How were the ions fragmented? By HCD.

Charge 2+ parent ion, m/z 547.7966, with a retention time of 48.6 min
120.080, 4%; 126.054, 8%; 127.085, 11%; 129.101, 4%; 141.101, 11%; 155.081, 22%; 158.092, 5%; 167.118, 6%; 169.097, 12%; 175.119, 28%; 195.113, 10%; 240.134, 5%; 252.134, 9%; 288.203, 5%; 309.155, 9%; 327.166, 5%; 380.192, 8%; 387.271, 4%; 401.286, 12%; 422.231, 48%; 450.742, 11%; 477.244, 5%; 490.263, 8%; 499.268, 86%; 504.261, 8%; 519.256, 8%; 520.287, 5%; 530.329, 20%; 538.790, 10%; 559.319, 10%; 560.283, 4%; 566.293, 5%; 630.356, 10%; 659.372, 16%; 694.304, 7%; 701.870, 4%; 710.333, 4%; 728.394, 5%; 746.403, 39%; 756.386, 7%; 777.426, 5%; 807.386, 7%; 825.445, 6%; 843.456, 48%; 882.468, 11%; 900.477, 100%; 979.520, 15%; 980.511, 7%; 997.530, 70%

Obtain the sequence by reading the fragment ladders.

Precursor record: m/z 547.7966 | charge 2+ | neutral mass 1093.579 Da.

With water plus a proton (19.018) as the starting point, the y ladder from the C-terminus reads:
y1 175.119: +156.101 = R
y2 288.203: +113.084 = L/I
y3 401.286: +113.083 = L/I
y4 530.329: +129.043 = E
y5 659.372: +129.043 = E
y6 746.403: +87.031 = S
y7 843.456: +97.053 = P
y8 900.477: +57.021 = G
y9 997.530: +97.053 = P
Interval from the last y ion to the full peptide (MH+): 97.06 = P

b ladder, starting at 1.007 for a proton, read from the N-terminus:
b2 195.113: +194.106 = maybe P + P
b3 252.134: +57.021 = G
b(n) 694.304: +442.170 = a stretch that the mass alone does not identify
b(n) 807.386: +113.082 = L/I
What is left from the last b ion to MH+ less water: 269.19 = a gap that may be L/I + R (this step gives no order)

The matched peptide reads PPGPSEELLR and has a calculated mass of 1093.577 Da. The masses do not tell L from I, so that choice is not read from the ladders.

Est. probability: 99%
Labelled peaks: 127.09 is PG-CO internal, 155.08 is PG internal, 158.09 is y1-NH3, 167.12 is a2, 175.12 is y1, 195.11 is b2, 252.13 is b3, 288.20 is y2, 401.29 is y3, 422.23 is y7^2, 450.74 is y8^2, 490.26 is y9-H2O^2, 499.27 is y9^2, 530.33 is y4, 538.79 is parent-H2O^2, 659.37 is y5, 694.30 is b7, 728.39 is y6-H2O, 746.40 is y6, 807.39 is b8, 825.45 is y7-H2O, 843.46 is y7, 882.47 is y8-H2O, 900.48 is y8, 979.52 is y9-H2O, 980.51 is y9-NH3, 997.53 is y9